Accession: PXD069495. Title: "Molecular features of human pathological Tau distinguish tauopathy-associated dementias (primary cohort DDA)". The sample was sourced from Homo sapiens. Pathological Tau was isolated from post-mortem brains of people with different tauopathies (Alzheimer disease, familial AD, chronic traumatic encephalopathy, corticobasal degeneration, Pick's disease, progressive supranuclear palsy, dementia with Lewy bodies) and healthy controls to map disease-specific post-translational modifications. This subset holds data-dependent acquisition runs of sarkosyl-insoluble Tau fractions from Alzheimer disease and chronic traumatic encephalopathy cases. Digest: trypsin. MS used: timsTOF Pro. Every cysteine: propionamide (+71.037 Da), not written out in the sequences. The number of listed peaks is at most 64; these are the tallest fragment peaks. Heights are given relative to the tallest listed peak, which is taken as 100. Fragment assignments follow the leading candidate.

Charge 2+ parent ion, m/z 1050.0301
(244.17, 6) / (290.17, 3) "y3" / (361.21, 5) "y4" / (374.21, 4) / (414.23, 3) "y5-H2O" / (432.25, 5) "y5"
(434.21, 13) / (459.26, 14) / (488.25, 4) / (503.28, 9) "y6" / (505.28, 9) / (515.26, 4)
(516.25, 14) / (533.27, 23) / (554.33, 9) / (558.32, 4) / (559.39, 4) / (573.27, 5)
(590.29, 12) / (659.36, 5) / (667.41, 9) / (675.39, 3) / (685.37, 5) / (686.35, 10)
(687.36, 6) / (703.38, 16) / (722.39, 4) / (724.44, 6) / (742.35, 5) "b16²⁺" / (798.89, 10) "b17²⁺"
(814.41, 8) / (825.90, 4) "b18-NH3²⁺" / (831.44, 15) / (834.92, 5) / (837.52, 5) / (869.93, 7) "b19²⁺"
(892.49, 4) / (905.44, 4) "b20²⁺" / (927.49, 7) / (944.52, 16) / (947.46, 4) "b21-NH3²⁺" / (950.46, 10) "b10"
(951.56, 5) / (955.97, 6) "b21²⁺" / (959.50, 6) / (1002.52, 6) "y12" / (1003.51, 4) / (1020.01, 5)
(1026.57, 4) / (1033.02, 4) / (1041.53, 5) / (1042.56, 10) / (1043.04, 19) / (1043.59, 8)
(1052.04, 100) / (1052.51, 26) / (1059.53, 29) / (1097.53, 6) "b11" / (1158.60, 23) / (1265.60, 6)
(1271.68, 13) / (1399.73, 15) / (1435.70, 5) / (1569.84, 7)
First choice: EQASHLGGAVFSGAGNIAAATGL
Reliability: fairly confident, 90%
Other candidates: n/a
Modifications: none
Molecular formula: C90H143N27O31
Precursor error: +0.6 ppm
Cleavages seen: 8 of 22
Protein: Beta-synuclein (SNCB, Q16143)
Cleavage: one end was not made by the enzyme
Order taken from the database: E1-V10, S12-N16, G22-L23